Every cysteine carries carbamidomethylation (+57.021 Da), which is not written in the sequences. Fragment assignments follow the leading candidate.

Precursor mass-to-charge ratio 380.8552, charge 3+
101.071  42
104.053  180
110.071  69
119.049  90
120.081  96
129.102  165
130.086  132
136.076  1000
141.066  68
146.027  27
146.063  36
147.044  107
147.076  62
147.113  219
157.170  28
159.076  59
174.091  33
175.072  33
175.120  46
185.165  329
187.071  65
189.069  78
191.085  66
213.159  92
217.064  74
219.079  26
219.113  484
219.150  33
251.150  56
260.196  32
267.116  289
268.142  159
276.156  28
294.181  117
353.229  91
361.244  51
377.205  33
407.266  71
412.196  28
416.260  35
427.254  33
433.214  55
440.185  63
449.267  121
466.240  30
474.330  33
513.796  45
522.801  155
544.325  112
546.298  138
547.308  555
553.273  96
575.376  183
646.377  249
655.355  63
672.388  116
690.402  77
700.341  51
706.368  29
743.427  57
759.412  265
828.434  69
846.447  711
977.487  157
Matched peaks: immonium Q = 101.07; immonium M = 104.05; immonium H = 110.07; immonium F = 120.08; y1-H2O = 129.10; y1-NH3 = 130.09; immonium Y = 136.08; SS-CO internal = 147.08; y1 = 147.11; SS internal = 175.07; MS-CO internal = 191.09; MS internal = 219.08; HL internal = 251.15; a2 = 267.12; y2 = 294.18; y3 = 407.27; SSQH internal = 440.19; SQHL internal = 466.24; y4 = 544.33; y5-NH3 = 655.36; y5 = 672.39; y6 = 759.41; y7-H2O = 828.43; y7 = 846.45; y8 = 977.49
Ranking:
* YMSSQHLFK (0.99)
Formula: C52H77N13O14S
Calculated mass: 1139.5434 Da
Error: +0.4 ppm
Backbone bonds with an ion: 8 of 8
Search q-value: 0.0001
Organism: Homo sapiens
Residues whose order the peaks leave open: none

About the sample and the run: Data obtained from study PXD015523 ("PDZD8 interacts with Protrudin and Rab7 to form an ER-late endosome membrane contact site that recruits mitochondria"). Organism: Homo sapiens. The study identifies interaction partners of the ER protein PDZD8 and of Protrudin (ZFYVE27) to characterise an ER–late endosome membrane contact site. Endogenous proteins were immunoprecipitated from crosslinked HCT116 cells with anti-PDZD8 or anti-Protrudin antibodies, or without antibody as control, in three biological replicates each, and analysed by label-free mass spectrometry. Experimental condition: strain: HCT116; material: cells; treatment: DSP crosslinking; extract: immunoprecipitation, on-bead tryptic digest. Enzyme used for proteolysis: trypsin. Instrument = Q Exactive Plus. The software merged each recognised isotope cluster into one peak at charge 1.